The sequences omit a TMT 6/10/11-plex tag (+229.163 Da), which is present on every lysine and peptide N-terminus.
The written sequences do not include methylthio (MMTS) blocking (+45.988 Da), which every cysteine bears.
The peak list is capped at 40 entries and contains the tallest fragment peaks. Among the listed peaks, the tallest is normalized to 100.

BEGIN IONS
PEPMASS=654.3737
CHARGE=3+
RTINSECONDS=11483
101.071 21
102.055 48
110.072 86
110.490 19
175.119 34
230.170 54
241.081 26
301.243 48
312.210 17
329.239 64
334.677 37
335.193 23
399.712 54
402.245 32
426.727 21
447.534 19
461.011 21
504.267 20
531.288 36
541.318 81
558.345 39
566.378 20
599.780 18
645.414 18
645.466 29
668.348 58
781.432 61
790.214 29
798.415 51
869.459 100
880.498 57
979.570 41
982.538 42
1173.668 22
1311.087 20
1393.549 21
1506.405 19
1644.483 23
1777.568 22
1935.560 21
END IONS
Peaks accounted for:
- 175.119: y1 +R
- 402.245: y3 +NI
- 531.288: y4 +E
- 668.348: y5 +H
- 334.677: y5(2+)
- 781.432: y6 +L
- 880.498: y7 +V
- 979.570: y8 +V
- 329.239: b1 +V
- 541.318: b3 +PD
- 798.415: b5 +QE
- 869.459: b6 +A
- 982.538: b7 +L
- 301.243: a1
- 101.071: Imm-Q
- 102.055: Imm-E
- 110.072: Imm-H
- 230.170: whole tag
Candidates:
* VPDQEALVVLHENIR | near certain
PTMs: only the fixed ones | Molecular formula: C84[13C]4H146N23[15N]O26 | Theoretical neutral mass: 1960.0945 Da | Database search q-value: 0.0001 | Protein match: Medium-chain acyl-CoA ligase ACSF2, mitochondrial (ACSF2, G1SI37) | Species: Oryctolagus cuniculus | Order taken from the database: P2-D3, Q4-E5, N13-I14

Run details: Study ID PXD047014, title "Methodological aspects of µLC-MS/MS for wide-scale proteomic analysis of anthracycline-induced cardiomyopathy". The biological material was derived from Oryctolagus cuniculus. Experimental condition: strain: New Zealand White; material: left ventricular myocardium; tmt channels: daunorubicin-treated and saline control, 3 animals each. Proteins were proteolysed with trypsin. The mass spectrometer used was Q Exactive, with HCD as the fragmentation method.